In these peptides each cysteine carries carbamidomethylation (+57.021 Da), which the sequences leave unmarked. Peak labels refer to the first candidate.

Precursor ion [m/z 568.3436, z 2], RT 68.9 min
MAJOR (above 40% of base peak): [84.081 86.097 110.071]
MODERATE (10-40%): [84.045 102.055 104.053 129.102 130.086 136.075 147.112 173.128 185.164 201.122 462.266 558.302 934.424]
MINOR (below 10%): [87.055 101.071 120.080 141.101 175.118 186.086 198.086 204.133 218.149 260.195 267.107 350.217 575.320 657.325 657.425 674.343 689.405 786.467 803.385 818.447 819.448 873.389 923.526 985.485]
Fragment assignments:
m/z 147.112: y1
m/z 260.195: y2
m/z 657.425: y6
m/z 786.467: y7
m/z 923.526: y8
m/z 462.266: y8++
m/z 350.217: b3
m/z 129.102: y1-H2O
m/z 130.086: y1-NH3
m/z 185.164: a2
m/z 267.107: internal HE
m/z 84.045: immonium E-H2O
m/z 84.081: immonium K-NH3
m/z 86.097: immonium L/I
m/z 87.055: immonium N
m/z 102.055: immonium E
m/z 110.071: immonium H
Candidate: LVHELGLNLK, probability 99%
Mods: none
Chemical formula: C52H90N14O14
Monoisotopic mass: 1134.6761 Da
Share of listed intensity explained: 65%
Cleavages seen: 5 of 9
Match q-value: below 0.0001
Protein match: Persulfide dioxygenase ETHE1, mitochondrial (ETHE1, A0A671Y3J4)
Location: 107-116
Measured neutral mass: 1134.673 Da

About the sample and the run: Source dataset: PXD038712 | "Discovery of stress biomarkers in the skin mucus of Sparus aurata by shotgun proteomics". The sample was sourced from Sparus aurata. Cleaved with trypsin. Instrument used: Q Exactive.